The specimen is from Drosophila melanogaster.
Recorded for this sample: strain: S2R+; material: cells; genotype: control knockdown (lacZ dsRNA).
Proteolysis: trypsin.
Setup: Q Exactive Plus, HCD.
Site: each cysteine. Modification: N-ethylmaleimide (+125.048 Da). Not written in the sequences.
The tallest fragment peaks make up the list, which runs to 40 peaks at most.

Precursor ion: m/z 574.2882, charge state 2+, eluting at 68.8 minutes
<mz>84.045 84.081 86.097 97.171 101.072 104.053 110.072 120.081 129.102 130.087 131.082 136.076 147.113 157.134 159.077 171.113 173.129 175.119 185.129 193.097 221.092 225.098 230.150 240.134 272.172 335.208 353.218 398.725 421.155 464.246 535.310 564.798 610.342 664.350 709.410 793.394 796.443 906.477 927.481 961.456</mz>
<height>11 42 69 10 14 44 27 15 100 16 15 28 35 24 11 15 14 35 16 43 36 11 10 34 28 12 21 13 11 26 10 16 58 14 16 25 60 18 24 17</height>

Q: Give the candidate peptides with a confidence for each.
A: GYMSVGQHIR, probability 99%

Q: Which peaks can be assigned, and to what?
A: Imm-Q-NH3 at 84.045 | Imm-L/I at 86.097 | Imm-Q at 101.072 | Imm-M at 104.053 | Imm-H at 110.072 | Imm-Y at 136.076 | y1+ at 175.119 | a2+ at 193.097 | b2+ at 221.092 | y7++ at 398.725 | b4-H2O+ at 421.155 | y8++ at 464.246 | y4-H2O+ at 535.310 | y5+ at 610.342 | y6+ at 709.410 | y7+ at 796.443 | y8+ at 927.481